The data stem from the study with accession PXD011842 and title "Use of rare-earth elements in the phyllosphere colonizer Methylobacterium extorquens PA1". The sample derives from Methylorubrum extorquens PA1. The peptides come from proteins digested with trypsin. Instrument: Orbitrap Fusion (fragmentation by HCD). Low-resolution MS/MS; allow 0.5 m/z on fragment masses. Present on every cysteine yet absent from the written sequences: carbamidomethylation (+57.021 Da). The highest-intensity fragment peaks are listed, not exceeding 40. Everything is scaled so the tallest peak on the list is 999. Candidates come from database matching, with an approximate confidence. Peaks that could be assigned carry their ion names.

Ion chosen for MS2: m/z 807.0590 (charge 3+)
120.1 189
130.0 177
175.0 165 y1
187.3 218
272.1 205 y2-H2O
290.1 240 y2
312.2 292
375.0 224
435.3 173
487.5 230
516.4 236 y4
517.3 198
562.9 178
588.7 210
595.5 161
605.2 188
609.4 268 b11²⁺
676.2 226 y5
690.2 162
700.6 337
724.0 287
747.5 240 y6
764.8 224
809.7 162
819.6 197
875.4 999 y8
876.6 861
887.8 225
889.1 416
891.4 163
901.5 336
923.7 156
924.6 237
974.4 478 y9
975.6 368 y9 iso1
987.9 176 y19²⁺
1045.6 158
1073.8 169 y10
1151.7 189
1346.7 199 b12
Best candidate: [Carbamyl]-ECLASLKDEAGEVVGAACLIDR (0.75); or ECLASLK[Carbamyl]DEAGEVVGAACLIDR (0.10)
These differ only in where the modification sits.